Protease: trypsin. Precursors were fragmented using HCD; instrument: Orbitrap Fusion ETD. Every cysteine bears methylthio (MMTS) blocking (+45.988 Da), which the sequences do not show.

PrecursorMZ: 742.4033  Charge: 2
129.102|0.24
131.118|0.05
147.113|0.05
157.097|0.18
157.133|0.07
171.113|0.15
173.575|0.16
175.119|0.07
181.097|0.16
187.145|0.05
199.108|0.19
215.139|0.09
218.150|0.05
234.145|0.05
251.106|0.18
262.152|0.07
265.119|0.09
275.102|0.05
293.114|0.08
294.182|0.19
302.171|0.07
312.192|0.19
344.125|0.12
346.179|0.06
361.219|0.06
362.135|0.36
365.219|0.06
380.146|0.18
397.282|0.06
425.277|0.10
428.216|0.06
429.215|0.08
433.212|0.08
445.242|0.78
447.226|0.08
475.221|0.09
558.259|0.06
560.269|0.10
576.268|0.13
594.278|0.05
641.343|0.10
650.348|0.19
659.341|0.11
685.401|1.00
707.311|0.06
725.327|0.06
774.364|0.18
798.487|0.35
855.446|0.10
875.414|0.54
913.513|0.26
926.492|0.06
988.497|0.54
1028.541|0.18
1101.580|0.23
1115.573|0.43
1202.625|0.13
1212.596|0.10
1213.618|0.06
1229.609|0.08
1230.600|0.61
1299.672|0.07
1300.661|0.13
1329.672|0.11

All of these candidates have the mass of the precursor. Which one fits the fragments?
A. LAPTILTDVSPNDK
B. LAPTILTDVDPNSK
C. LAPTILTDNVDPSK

Select B (LAPTILTDVDPNSK). Matched b and y fragment ions: 10 for A, 12 for B and 10 for C.

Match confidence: 99%
Peak identities: {"147.113": "y1", "234.145": "y2", "445.242": "y4", "560.269": "y5", "659.341": "y6", "774.364": "y7", "875.414": "y8", "988.497": "y9", "1101.580": "y10", "1202.625": "y11", "1299.672": "y12", "650.348": "y12++", "129.102": "y1-H2O", "428.216": "y4-NH3", "641.343": "y12-H2O++", "365.219": "b4-H2O", "157.133": "a2", "294.182": "internal PTI-H2O", "312.192": "internal PTI", "425.277": "internal PTIL"}